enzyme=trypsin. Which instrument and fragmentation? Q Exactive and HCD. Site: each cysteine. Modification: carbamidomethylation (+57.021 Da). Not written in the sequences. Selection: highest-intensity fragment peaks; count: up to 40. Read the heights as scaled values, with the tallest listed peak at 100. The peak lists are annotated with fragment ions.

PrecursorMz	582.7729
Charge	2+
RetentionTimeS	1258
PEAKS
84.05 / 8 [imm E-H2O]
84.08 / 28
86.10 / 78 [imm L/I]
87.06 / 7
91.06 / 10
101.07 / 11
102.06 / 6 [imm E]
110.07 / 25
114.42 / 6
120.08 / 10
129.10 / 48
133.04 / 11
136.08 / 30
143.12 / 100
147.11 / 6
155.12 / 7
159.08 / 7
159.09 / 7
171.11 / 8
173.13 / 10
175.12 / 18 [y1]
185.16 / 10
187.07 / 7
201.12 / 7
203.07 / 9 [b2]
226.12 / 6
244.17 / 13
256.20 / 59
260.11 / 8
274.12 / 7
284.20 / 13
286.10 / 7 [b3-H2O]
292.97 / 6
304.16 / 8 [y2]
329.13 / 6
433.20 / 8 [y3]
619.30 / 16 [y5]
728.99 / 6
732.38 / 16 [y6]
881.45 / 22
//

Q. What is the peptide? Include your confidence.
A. SDTELSVEER (0.99)

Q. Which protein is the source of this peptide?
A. 14-3-3 protein epsilon (RRG08_027226, A0AAE1DMM1), residues 33 to 42.